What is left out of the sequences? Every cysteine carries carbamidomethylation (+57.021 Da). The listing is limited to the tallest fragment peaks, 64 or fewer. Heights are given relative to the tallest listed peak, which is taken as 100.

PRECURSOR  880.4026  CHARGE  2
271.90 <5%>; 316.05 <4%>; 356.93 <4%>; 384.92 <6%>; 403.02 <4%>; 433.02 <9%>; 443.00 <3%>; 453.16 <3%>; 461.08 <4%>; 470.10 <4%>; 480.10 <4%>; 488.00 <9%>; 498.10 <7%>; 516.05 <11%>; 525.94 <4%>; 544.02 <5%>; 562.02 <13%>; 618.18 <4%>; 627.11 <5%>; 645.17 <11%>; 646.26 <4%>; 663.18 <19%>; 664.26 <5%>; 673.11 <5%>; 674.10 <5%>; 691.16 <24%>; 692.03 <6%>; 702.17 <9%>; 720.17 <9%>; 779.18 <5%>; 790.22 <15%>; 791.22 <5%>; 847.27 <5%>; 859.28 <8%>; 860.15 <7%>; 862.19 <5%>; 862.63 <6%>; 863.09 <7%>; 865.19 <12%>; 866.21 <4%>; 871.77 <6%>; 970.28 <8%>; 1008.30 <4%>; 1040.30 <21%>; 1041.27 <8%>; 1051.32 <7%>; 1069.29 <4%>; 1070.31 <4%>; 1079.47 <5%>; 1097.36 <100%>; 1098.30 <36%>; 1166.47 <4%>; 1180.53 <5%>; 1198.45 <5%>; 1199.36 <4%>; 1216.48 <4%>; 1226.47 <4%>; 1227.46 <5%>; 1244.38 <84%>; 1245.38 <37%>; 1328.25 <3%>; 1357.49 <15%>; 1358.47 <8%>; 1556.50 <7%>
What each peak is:
433.02 y4+
562.02 y5+ +E
691.16 y6+ +E
790.22 y7+ +V
1040.30 y9+ +YS
1097.36 y10+ +G
1244.38 y11+ +F
1357.49 y12+ +L
779.18 y14++ +SL
403.02 b4+
516.05 b5+ +L
663.18 b6+ +F
720.17 b7+ +G
970.28 b9+ +YS
1069.29 b10+ +V
1198.45 b11+ +E
1556.50 b14+ +END
544.02 y5-H2O+
673.11 y6-H2O+
674.10 y6-NH3+
859.28 y8-H2O+
1226.47 y11-H2O+
1227.46 y11-NH3+
271.90 b3-H2O+
498.10 b5-H2O+
645.17 b6-H2O+
702.17 b7-H2O+
865.19 b8-H2O+
1051.32 b10-H2O+
1180.53 b11-H2O+
488.00 a5+
646.26 b6-H2O+ iso1
664.26 b6+ iso1
692.03 y6+ iso1
791.22 y7+ iso1
866.21 b8-H2O+ iso1
1041.27 y9+ iso1
1098.30 y10+ iso1
1199.36 b11+ iso1
1245.38 y11+ iso1
1358.47 y12+ iso1
Putative IDs:
1. SDSLLFGYSVEENDGK	0.99
Mods: none; Chemical formula: C76H114N18O30; Explained intensity: 84%

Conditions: Biological source: Rhizobium cf. leguminosarum. The sample: material: whole cell lysate; treatment: sulfoquinovose. The digesting enzyme was trypsin. Fragmentation by CID; spectra measured on LTQ Orbitrap Elite. Fragment m/z values are accurate only to about 0.5.